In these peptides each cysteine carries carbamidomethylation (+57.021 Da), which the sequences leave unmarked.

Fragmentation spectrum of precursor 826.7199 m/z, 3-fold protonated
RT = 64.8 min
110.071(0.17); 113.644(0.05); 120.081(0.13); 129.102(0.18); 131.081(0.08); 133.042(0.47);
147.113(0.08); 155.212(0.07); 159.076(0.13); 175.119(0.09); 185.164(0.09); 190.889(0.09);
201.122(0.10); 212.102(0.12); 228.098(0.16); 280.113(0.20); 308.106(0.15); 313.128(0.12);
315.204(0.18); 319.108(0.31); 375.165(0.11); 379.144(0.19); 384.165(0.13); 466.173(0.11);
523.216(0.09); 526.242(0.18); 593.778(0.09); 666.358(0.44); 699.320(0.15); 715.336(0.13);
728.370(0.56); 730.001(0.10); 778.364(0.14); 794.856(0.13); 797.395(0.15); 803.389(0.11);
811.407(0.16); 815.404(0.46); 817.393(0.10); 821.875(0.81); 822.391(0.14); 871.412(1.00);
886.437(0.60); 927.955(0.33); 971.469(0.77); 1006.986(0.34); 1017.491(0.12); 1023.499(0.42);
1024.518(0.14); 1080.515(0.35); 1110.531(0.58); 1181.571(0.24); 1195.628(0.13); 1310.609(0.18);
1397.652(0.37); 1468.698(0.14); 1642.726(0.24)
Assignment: SACFASIVSSASEASHASPSASGGPR
Chance of being right: 99%
Modifications: only the fixed ones
Molecular formula: C101H160N32O39S
Calculated mass: 2477.1241 Da
Bonds covered: 18 of 25
From protein: Uncharacterized protein (TGME49_320160, S8GSI0)
Location: 208-233
Measured neutral mass: 2477.138 Da
Stretches of unproven order: S1-A2, P19-P25
Fragment assignments:
- immonium H, 110.07
- immonium F, 120.08
- a2, 131.08
- immonium C(cam), 133.04
- b2, 159.08
- y1, 175.12
- int. SI, 201.12
- int. GGP, 212.10
- int. CF-CO, 280.11
- int. CF, 308.11
- b3, 319.11
- int. ACF, 379.14
- b4, 466.17
- y15++, 699.32
- y8, 728.37
- y17++, 778.36
- y9-H2O, 797.40
- y9, 815.40
- y18++, 821.88
- y19++, 871.41
- y10, 886.44
- y20++, 927.96
- y21++, 971.47
- y22++, 1006.99
- y11, 1023.50
- y23++, 1080.52
- y12, 1110.53
- y13, 1181.57
- y14, 1310.61
- y15, 1397.65
- y16, 1468.70
- y18, 1642.73

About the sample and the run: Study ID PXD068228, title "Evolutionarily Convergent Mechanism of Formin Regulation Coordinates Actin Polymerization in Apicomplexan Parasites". The sample derives from Toxoplasma gondii ME49. The sample: strain: ME49; extract: in-gel tryptic digest. Peptides were generated by digestion with trypsin. These spectra were measured on Orbitrap Eclipse.